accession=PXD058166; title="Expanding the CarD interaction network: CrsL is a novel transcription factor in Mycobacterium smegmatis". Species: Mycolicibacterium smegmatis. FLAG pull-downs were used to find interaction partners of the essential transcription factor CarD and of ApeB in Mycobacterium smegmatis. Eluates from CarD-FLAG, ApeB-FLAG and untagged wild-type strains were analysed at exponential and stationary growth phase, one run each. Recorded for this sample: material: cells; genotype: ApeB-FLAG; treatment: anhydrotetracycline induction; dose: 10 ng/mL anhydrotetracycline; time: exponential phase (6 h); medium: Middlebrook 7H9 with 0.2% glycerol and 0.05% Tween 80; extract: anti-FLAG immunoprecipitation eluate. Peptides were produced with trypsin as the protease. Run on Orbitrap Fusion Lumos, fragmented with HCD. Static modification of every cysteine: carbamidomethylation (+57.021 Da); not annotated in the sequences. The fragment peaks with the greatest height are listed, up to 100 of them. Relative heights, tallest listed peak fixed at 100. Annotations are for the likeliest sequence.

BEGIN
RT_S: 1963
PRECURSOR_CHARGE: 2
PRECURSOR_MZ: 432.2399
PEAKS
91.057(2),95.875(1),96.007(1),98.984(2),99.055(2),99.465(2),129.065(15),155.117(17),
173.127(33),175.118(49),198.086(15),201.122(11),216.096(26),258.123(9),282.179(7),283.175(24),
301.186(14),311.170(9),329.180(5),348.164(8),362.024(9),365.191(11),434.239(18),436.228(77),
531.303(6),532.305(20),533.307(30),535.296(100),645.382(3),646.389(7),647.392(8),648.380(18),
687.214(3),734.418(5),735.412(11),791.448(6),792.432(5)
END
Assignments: 175.12 -> y1 | 365.19 -> y2 | 436.23 -> y3 | 535.30 -> y4 | 648.38 -> y5 | 735.41 -> y6 | 792.43 -> y7 | 129.07 -> b2 | 216.10 -> b3 | 329.18 -> b4 | 348.16 -> y2-17 | 198.09 -> b3-18 | 311.17 -> b4-18 | 301.19 -> a4 | 173.13 -> internal SL-28 | 201.12 -> internal SL
Shortlist: {"AGSLVAW[Trp->Kynurenin]R": 0.90}
Elemental formula: C38H62N12O11 | Monoisotopic mass: 862.4661 Da | Error: -1.0 ppm | Share of listed intensity explained: 69% | Bond coverage: 7 of 7 | From protein: Probable M18 family aminopeptidase 2 (apeB, I7FLC6) | Precursor neutral mass: 862.465 Da